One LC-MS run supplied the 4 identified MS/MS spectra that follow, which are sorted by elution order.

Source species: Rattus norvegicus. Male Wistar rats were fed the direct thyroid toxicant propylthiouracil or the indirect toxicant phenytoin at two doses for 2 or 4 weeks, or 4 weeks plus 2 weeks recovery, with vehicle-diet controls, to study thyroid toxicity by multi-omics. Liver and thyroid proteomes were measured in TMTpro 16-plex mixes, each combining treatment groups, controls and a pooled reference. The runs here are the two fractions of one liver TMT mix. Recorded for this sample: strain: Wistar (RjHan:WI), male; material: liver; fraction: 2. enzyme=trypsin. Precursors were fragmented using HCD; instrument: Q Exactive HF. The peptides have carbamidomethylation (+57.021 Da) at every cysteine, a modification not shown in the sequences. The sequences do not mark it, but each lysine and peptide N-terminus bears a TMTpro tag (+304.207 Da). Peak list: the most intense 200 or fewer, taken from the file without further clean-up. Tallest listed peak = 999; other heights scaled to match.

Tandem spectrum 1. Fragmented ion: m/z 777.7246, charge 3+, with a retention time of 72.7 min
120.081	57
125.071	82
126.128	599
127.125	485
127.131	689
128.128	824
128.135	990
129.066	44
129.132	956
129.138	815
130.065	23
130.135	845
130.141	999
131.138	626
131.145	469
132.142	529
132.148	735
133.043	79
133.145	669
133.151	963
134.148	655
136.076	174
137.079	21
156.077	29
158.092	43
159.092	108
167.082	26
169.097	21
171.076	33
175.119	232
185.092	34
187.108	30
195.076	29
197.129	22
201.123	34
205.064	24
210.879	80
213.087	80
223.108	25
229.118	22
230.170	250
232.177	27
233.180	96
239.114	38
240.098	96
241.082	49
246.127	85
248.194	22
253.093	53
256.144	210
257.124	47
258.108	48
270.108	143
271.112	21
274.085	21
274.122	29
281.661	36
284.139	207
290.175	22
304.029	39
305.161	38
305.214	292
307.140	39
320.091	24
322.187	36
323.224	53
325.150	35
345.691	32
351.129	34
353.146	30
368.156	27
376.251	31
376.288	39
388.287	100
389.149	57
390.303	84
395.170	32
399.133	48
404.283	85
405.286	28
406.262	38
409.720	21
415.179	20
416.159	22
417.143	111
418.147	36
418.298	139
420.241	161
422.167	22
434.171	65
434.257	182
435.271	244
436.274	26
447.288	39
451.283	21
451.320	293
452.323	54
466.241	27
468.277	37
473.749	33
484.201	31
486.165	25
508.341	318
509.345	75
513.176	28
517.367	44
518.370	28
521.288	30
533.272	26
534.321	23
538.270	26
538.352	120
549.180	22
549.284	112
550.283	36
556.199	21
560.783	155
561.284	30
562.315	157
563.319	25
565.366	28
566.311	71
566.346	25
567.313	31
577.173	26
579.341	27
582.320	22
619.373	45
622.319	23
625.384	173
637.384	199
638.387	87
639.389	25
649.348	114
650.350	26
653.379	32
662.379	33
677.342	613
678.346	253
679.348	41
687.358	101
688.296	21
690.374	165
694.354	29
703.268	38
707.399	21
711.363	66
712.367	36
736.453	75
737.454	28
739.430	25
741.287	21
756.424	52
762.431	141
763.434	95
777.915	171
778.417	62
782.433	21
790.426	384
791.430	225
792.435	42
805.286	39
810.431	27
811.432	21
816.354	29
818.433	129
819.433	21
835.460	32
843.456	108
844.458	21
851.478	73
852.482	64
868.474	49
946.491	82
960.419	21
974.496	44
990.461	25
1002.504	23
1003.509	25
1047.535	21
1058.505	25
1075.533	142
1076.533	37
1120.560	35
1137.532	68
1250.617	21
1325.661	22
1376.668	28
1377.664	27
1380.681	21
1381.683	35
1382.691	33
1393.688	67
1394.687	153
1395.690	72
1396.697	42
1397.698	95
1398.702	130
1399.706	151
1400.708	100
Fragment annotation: 451.320 -> y1, 508.341 -> y2, 637.384 -> y3, 736.453 -> y4, 851.478 -> y5, 420.241 -> b1, 549.284 -> b2, 677.342 -> b3, 790.426 -> b4, 1002.504 -> b6, 619.373 -> y3-H2O, 521.288 -> a2, 649.348 -> a3, 762.431 -> a4, 270.108 -> internal PDG, 320.091 -> internal DGM(ox), 389.149 -> internal CID, 417.143 -> internal PDGM(ox), 577.173 -> internal PDGM(ox)C, 133.043 -> imm C(cam), 305.214 -> whole tag, 126.128 -> tag reporter, 127.125 -> tag reporter, 127.131 -> tag reporter, 128.128 -> tag reporter, 128.135 -> tag reporter, 129.132 -> tag reporter, 129.138 -> tag reporter, 130.135 -> tag reporter, 130.141 -> tag reporter, 131.138 -> tag reporter, 131.145 -> tag reporter, 132.142 -> tag reporter, 132.148 -> tag reporter, 133.145 -> tag reporter, 133.151 -> tag reporter, 134.148 -> tag reporter, 271.112 -> internal PDG M+1, 418.147 -> internal PDGM(ox) M+1, 452.323 -> y1 M+1, 509.345 -> y2 M+1, 550.283 -> b2 M+1, 638.387 -> y3 M+1, 639.389 -> y3 M+2, 650.350 -> a3 M+1, 678.346 -> b3 M+1, 679.348 -> b3 M+2, 737.454 -> y4 M+1, 763.434 -> a4 M+1, 791.430 -> b4 M+1, 792.435 -> b4 M+2, 852.482 -> y5 M+1, 1003.509 -> b6 M+1
Best hit: DEQIPDGM(ox)CIDVEGK as its M+1 isotope 98%

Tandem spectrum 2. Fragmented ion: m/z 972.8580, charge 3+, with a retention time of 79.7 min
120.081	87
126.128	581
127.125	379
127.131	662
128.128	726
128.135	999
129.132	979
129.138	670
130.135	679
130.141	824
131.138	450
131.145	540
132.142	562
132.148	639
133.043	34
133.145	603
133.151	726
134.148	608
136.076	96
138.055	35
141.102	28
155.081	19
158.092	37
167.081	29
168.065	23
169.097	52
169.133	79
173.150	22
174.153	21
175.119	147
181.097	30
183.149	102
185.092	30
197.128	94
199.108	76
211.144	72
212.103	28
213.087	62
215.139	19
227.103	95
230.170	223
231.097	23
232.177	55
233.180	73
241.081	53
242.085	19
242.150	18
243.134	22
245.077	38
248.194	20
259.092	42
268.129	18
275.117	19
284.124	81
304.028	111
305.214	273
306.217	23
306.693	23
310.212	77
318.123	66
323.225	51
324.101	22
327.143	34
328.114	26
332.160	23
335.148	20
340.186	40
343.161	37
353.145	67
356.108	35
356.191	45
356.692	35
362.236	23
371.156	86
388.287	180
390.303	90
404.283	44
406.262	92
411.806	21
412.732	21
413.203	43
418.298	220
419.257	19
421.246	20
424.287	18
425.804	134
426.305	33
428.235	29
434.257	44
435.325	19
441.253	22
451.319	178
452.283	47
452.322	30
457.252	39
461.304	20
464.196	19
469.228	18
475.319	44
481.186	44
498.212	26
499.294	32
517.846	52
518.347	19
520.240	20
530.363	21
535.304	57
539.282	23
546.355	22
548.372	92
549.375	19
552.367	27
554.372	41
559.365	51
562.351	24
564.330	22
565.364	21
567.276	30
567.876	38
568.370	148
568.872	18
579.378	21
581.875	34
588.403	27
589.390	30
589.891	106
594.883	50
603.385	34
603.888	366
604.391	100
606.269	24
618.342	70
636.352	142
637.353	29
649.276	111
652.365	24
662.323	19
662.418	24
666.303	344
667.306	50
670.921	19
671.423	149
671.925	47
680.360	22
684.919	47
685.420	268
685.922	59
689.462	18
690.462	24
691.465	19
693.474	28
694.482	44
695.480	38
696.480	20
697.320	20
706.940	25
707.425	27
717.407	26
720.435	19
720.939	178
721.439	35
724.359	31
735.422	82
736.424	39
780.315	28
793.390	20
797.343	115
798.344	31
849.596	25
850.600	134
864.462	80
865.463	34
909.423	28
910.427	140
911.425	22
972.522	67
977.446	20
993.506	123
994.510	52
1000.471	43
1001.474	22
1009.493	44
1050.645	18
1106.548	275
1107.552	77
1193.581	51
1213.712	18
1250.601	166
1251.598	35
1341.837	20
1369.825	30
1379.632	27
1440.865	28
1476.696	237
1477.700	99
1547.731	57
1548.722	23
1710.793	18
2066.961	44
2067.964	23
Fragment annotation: 175.119 -> y1, 335.148 -> y2, 498.212 -> y3, 666.303 -> y5, 797.343 -> y6, 910.427 -> y7, 1009.493 -> y8, 1106.548 -> y9, 1193.581 -> y10, 1250.601 -> y11, 1379.632 -> y12, 1476.696 -> y13, 1547.731 -> y14, 1710.793 -> y15, 2066.961 -> y19, 418.298 -> b1, 850.600 -> b2, 425.804 -> b2++, 517.846 -> b4++, 568.370 -> b5++, 603.888 -> b6++, 1369.825 -> b7, 685.420 -> b7++, 1440.865 -> b8, 720.939 -> b8++, 158.092 -> y1-NH3, 318.123 -> y2-NH3, 481.186 -> y3-NH3, 649.276 -> y5-NH3, 780.315 -> y6-NH3, 559.365 -> b5-H2O++, 594.883 -> b6-H2O++, 390.303 -> a1, 1341.837 -> a7, 141.102 -> internal AP-CO, 167.081 -> internal PS-H2O, 169.097 -> internal AP, 169.133 -> internal PV-CO, 185.092 -> internal PS, 197.128 -> internal PV, 199.108 -> internal PE-CO, 227.103 -> internal PE, 284.124 -> internal PEG, 310.212 -> internal PVL, 324.101 -> internal YC, 332.160 -> internal YAP, 371.156 -> internal PEGS, 441.253 -> internal PVLM, 520.240 -> internal PSTAY, 530.363 -> internal KP, 567.276 -> internal PEGSPV, 133.043 -> imm C(cam), 136.076 -> imm Y, 305.214 -> whole tag, 126.128 -> tag reporter, 127.125 -> tag reporter, 127.131 -> tag reporter, 128.128 -> tag reporter, 128.135 -> tag reporter, 129.132 -> tag reporter, 129.138 -> tag reporter, 130.135 -> tag reporter, 130.141 -> tag reporter, 131.138 -> tag reporter, 131.145 -> tag reporter, 132.142 -> tag reporter, 132.148 -> tag reporter, 133.145 -> tag reporter, 133.151 -> tag reporter, 134.148 -> tag reporter, 306.217 -> whole tag M+1, 426.305 -> b2++ M+1, 518.347 -> b4++ M+1, 568.872 -> b5++ M+1, 604.391 -> b6++ M+1, 667.306 -> y5 M+1, 685.922 -> b7++ M+1, 721.439 -> b8++ M+1, 798.344 -> y6 M+1, 911.425 -> y7 M+1, 1107.552 -> y9 M+1, 1251.598 -> y11 M+1, 1477.700 -> y13 M+1, 1548.722 -> y14 M+1, 2067.964 -> y19 M+1
Best hit: LKPSTAYAPEGSPVLMPAYCR 99%

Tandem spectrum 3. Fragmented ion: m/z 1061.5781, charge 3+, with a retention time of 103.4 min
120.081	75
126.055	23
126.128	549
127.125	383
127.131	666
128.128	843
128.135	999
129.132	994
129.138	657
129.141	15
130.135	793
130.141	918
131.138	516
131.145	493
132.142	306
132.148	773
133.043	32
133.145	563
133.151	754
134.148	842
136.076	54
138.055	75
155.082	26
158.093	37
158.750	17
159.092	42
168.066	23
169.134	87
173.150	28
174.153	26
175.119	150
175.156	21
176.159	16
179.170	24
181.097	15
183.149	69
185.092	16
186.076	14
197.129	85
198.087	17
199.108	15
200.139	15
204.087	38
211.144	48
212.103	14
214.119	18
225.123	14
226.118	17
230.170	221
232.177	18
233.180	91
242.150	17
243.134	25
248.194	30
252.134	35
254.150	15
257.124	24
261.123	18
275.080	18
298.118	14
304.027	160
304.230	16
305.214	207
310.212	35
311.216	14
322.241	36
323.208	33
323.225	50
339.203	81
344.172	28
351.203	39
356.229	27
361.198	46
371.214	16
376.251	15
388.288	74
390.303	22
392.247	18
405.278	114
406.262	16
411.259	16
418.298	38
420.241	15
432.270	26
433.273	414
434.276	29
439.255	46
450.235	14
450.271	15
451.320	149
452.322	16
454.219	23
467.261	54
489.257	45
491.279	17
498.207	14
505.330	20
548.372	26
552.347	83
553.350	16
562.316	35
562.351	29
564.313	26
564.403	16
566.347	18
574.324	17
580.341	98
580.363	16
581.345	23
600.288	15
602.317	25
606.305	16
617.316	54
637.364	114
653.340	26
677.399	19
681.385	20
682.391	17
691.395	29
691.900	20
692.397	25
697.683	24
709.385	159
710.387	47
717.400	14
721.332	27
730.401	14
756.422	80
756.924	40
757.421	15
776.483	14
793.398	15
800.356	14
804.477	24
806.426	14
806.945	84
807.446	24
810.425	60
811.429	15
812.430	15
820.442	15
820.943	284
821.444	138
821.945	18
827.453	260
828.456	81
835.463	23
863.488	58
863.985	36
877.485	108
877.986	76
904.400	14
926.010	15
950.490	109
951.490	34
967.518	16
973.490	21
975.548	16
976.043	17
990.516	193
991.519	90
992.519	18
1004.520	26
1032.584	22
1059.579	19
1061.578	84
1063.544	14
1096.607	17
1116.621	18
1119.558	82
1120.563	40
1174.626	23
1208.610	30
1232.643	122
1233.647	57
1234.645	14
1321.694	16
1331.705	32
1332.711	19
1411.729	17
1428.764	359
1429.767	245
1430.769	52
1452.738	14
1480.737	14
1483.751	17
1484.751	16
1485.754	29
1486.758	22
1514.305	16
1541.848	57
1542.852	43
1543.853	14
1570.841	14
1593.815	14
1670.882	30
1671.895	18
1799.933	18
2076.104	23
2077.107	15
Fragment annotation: 175.119 -> y1, 361.198 -> y2, 489.257 -> y3, 617.316 -> y4, 730.401 -> y5, 827.453 -> y6, 990.516 -> y7, 1119.558 -> y8, 1232.643 -> y9, 1331.705 -> y10, 1428.764 -> y11, 1541.848 -> y12, 1670.882 -> y13, 1799.933 -> y14, 1116.621 -> y15++, 433.273 -> b1, 580.341 -> b2, 637.364 -> b3, 835.463 -> b5, 950.490 -> b6, 756.422 -> b8++, 820.943 -> b9++, 877.485 -> b10++, 926.010 -> b11++, 975.548 -> b12++, 1096.607 -> b14++, 158.093 -> y1-NH3, 344.172 -> y2-NH3, 600.288 -> y4-NH3, 810.425 -> y6-NH3, 973.490 -> y7-NH3, 1411.729 -> y11-NH3, 812.430 -> b9-NH3++, 405.278 -> a1, 552.347 -> a2, 155.082 -> internal GP, 169.134 -> internal PV-CO, 181.097 -> internal PT-H2O, 183.149 -> internal IP-CO, 197.129 -> internal PV, 199.108 -> internal PT, 211.144 -> internal IP, 225.123 -> internal EI-H2O, 242.150 -> internal LQ, 243.134 -> internal EI, 257.124 -> internal QQ, 261.123 -> internal YP, 310.212 -> internal IPV, 339.203 -> internal PLQ, 439.255 -> internal EIPV, 467.261 -> internal PLQQ, 562.351 -> internal KE, 602.317 -> internal PVLEY, 653.340 -> internal PLQQW, 691.395 -> internal KEE, 804.477 -> internal KEEI, 806.426 -> internal DKEE, 1004.520 -> internal PTDKEE, 120.081 -> imm F, 136.076 -> imm Y, 159.092 -> imm W, 305.214 -> whole tag, 126.128 -> tag reporter, 127.125 -> tag reporter, 127.131 -> tag reporter, 128.128 -> tag reporter, 128.135 -> tag reporter, 129.132 -> tag reporter, 129.138 -> tag reporter, 129.141 -> tag reporter, 130.135 -> tag reporter, 130.141 -> tag reporter, 131.138 -> tag reporter, 131.145 -> tag reporter, 132.142 -> tag reporter, 132.148 -> tag reporter, 133.145 -> tag reporter, 133.151 -> tag reporter, 134.148 -> tag reporter, 311.216 -> internal IPV M+1, 434.276 -> b1 M+1, 553.350 -> a2 M+1, 581.345 -> b2 M+1, 692.397 -> internal KEE M+1, 756.924 -> b8++ M+1, 757.421 -> b8++ M+2, 811.429 -> y6-NH3 M+1, 821.444 -> b9++ M+1, 821.945 -> b9++ M+2, 828.456 -> y6 M+1, 877.986 -> b10++ M+1, 951.490 -> b6 M+1, 976.043 -> b12++ M+1, 991.519 -> y7 M+1, 992.519 -> y7 M+2, 1120.563 -> y8 M+1, 1233.647 -> y9 M+1, 1234.645 -> y9 M+2, 1332.711 -> y10 M+1, 1429.767 -> y11 M+1, 1430.769 -> y11 M+2, 1542.852 -> y12 M+1, 1543.853 -> y12 M+2, 1671.895 -> y13 M+1
Best hit: QFGPTDKEEIPVLEYPLQQWR as its M+1 isotope 99%

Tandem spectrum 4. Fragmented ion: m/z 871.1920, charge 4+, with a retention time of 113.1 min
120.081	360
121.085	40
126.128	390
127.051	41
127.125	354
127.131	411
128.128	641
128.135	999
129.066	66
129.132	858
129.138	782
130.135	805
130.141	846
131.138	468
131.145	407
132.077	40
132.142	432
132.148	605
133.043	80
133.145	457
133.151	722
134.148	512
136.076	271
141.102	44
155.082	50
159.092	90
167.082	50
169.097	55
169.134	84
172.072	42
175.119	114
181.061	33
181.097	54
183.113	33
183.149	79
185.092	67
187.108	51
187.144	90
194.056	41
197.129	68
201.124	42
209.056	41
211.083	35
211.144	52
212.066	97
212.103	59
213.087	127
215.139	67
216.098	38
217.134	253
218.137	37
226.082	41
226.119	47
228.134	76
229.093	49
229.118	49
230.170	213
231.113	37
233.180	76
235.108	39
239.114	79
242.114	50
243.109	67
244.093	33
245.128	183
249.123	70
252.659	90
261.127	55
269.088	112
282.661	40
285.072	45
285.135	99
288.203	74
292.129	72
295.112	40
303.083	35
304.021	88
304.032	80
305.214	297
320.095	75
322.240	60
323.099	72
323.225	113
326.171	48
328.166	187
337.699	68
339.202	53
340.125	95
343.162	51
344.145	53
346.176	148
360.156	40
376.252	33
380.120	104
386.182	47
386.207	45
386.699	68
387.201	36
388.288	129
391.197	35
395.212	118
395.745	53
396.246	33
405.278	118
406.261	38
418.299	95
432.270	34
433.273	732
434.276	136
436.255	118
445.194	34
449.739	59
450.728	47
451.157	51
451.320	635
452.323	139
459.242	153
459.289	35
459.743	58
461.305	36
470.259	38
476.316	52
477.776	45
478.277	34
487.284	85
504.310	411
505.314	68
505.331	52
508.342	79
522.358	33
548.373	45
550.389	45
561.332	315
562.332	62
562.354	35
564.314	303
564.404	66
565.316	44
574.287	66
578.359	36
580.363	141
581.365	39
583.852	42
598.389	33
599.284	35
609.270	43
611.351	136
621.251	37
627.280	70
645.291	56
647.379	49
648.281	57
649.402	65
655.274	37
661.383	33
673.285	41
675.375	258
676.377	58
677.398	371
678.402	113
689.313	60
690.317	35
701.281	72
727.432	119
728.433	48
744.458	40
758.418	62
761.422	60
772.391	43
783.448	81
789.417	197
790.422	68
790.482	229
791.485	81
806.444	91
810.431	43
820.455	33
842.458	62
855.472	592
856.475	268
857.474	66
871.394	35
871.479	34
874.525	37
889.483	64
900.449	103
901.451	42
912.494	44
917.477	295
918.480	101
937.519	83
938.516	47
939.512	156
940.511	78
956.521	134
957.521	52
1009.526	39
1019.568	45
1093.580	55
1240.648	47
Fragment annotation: 451.320 -> y1, 611.351 -> y2, 758.418 -> y3, 855.472 -> y4, 956.521 -> y5, 1093.580 -> y6, 1240.648 -> y7, 433.273 -> b1, 504.310 -> b2, 561.332 -> b3, 675.375 -> b4, 789.417 -> b5, 917.477 -> b6, 487.284 -> b2-NH3, 772.391 -> b5-NH3, 900.449 -> b6-NH3, 405.278 -> a1, 476.316 -> a2, 647.379 -> a4, 761.422 -> a5, 889.483 -> a6, 243.109 -> internal AGN, 328.166 -> internal PFT-H2O, 343.162 -> internal DVQ, 344.145 -> internal LDD, 346.176 -> internal PFT, 386.182 -> internal FHT, 391.197 -> internal VQY, 445.194 -> internal TLDD, 574.287 -> internal PFTLD, 689.313 -> internal PFTLDD, 120.081 -> imm F, 133.043 -> imm C(cam), 136.076 -> imm Y, 305.214 -> whole tag, 126.128 -> tag reporter, 127.125 -> tag reporter, 127.131 -> tag reporter, 128.128 -> tag reporter, 128.135 -> tag reporter, 129.132 -> tag reporter, 129.138 -> tag reporter, 130.135 -> tag reporter, 130.141 -> tag reporter, 131.138 -> tag reporter, 131.145 -> tag reporter, 132.142 -> tag reporter, 132.148 -> tag reporter, 133.145 -> tag reporter, 133.151 -> tag reporter, 134.148 -> tag reporter, 121.085 -> imm F M+1, 434.276 -> b1 M+1, 452.323 -> y1 M+1, 505.314 -> b2 M+1, 562.332 -> b3 M+1, 676.377 -> b4 M+1, 690.317 -> internal PFTLDD M+1, 790.422 -> b5 M+1, 856.475 -> y4 M+1, 857.474 -> y4 M+2, 901.451 -> b6-NH3 M+1, 918.480 -> b6 M+1, 957.521 -> y5 M+1
Best hit: QAGNNQPFTLDDVQYMIFHTPFCK as its M+2 isotope 99%